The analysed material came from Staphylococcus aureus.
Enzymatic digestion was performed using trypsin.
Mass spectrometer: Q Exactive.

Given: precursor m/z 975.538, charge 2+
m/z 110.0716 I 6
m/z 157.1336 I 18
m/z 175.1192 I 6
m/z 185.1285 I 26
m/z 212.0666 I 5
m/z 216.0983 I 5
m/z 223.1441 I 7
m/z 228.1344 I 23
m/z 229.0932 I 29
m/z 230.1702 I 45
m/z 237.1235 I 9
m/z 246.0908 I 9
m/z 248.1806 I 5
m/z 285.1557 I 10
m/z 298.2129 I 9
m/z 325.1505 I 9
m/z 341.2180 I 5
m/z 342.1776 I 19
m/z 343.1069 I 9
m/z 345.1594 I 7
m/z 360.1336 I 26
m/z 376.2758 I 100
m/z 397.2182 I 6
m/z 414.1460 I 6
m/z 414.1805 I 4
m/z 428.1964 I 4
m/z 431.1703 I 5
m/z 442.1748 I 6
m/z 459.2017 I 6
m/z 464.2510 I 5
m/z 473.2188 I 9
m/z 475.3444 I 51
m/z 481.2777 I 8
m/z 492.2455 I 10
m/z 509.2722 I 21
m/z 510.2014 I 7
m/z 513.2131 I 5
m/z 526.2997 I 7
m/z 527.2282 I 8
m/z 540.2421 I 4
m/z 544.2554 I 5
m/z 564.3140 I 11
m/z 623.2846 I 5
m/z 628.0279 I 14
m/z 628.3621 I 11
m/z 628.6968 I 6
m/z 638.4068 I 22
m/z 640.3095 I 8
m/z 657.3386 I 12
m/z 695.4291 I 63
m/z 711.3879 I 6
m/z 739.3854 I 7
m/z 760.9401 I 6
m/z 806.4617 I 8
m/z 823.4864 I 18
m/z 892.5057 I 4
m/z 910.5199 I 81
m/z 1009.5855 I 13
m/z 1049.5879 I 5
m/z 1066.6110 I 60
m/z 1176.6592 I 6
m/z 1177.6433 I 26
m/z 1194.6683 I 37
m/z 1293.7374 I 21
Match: ALLNNMVQGVSQGYVK[TMT6plex] - very high, 99%
PTMs: a TMT 6/10/11-plex tag on K16
Molecular formula: C83[13C]4H145N22[15N]O25S
Cleavages seen: 13 of 15
Neutral mass: 1949.061 Da
Marked peaks: 157.1336 a2; 185.1285 b2; 216.0983 internal SQ; 228.1344 internal LN; 229.0932 internal NN; 230.1702 intact tag; 246.0908 internal NM; 285.1557 internal VQG; 298.2129 b3; 341.2180 internal LLN; 342.1776 internal LNN; 345.1594 internal NMV; 360.1336 internal NNM; 376.2758 y1; 459.2017 internal NNMV; 473.2188 internal LNNM; 475.3444 y2; 509.2722 b5-17; 526.2997 b5; 638.4068 y3; 640.3095 b6-17; 657.3386 b6; 695.4291 y4; 739.3854 b7-17; 806.4617 y5-17; 823.4864 y5; 892.5057 y6-18; 910.5199 y6; 1009.5855 y7; 1049.5879 y8-17; 1066.6110 y8; 1176.6592 y9-18; 1177.6433 y9-17; 1194.6683 y9; 1293.7374 y10